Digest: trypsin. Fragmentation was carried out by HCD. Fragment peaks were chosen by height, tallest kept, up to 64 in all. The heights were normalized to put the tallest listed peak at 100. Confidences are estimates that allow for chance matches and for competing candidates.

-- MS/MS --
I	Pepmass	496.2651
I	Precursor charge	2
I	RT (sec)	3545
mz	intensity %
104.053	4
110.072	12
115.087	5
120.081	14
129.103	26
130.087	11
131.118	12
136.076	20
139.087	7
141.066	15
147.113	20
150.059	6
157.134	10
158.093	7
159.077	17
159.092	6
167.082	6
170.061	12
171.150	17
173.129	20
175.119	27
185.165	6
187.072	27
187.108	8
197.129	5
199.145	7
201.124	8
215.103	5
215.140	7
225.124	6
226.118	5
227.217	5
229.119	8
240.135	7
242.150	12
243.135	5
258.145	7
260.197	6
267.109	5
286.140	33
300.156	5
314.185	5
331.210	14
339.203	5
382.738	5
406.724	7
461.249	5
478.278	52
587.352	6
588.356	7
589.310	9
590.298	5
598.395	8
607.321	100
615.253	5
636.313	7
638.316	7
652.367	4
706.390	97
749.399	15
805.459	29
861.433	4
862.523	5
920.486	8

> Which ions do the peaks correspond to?
175.119: y1
331.210: y3
478.278: y4
607.321: y5
706.390: y6
805.459: y7
920.486: y8
187.072: b2
286.140: b3
158.093: y1-NH3
314.185: y3-NH3
461.249: y4-NH3
589.310: y5-H2O
590.298: y5-NH3
159.077: a2
258.145: a3
171.150: internal-VV-CO
187.108: internal-DV-CO
199.145: internal-VV
201.124: internal-VE-CO
215.103: internal-DV
229.119: internal-VE
120.081: imm. F

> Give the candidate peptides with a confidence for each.
1) ADVVEFGVR, confident, 99%

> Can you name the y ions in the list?
y1, y3, y4, y5, y6, y7 and y8.

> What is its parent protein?
Vitellogenin 6 precursor (vtg6, A0A8M1NG90), residues 686 to 694; number of other genes with the same peptide: 1.

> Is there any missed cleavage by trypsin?
None present.